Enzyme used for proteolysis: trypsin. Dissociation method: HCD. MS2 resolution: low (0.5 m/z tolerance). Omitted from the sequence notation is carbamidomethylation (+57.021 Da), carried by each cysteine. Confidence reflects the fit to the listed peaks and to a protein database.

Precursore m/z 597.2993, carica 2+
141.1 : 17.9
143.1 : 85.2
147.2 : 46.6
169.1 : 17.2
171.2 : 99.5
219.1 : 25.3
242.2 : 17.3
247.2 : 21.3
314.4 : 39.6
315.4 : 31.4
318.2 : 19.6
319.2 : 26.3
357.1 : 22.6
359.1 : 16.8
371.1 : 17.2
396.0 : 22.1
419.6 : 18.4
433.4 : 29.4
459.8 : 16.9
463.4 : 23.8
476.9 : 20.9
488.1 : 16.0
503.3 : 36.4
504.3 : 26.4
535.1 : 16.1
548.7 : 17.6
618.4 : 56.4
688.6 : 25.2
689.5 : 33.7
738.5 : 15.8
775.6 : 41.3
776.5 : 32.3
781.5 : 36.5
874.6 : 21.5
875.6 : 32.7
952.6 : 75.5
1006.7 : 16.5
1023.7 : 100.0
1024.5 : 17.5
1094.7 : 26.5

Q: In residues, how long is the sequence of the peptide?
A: 12 residues long.

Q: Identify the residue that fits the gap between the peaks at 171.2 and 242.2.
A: Here the gap is 71.0, a match for alanine (A) with its residue mass of 71.0.

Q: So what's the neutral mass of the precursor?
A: Evaluating 2 × (m/z − 1.00728) gives 1192.584 Da.

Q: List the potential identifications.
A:
1) VAAGNYNANATK (99%)

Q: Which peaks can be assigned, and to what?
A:
a2	143.1
y1	147.2
b2	171.2
b3	242.2
y3	319.2
y4	433.4
y9^2	476.9
y6	618.4
y7	781.5
b9	875.6
y9	952.6
y10	1023.7
y10 13C	1024.5
y11	1094.7

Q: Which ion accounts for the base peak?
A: The peak at m/z 1023.7 is y10: the last 10 residues (AGNYNANATK), charge 1+.

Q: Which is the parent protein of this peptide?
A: Outer membrane protein SlpA (slpA, Q9RRB6), residues 1048 to 1059.

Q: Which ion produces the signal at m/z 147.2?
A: m/z 147.2: y1, the last residue (K), charge 1+.

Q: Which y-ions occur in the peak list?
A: y1, y3, y4, y6, y7, y9, y10 and y11.